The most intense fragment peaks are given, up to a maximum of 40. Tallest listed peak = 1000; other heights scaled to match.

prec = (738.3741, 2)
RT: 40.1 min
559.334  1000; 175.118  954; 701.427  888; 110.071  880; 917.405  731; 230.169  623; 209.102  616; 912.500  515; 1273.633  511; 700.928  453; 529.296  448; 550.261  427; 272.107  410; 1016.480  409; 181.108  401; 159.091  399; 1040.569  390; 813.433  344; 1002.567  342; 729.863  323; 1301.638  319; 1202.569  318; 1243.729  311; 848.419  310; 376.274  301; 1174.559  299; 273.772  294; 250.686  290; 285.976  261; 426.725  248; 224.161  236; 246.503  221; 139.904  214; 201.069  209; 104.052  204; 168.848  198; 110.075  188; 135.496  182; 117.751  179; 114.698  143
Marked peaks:
mz,ion
175.12,y(1)
559.33,y(4)
529.30,y(8)^2
917.41,b(8)
1016.48,b(9)
1202.57,b(10)
1301.64,b(11)
813.43,y(6)-NH3
912.50,y(7)-NH3
1040.57,y(8)-NH3
201.07,b(2)-H2O
272.11,b(3)-H2O
1174.56,a(10)
1273.63,a(11)
729.86,precursor-NH3^2
104.05,immonium M
159.09,immonium W
Putative peptide: MSAEQVRDVWVR
Posterior probability: 0.85
Other candidates: -
Mods: none
Molecular formula: C63H102N20O19S
Monoisotopic mass: 1474.7351 Da
Mass error: -1.0 ppm
Bond coverage: 5 of 11
Protein's organism: Felis catus
Neutral mass: 1474.734 Da
Residues whose order the peaks leave open: M1-E4, Q5-D8

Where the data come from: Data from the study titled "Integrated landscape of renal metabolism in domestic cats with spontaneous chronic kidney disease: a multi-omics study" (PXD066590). The analysed material came from Felis catus. The sample: material: kidney medulla. The digesting enzyme was trypsin. Data acquired on Orbitrap Fusion Lumos.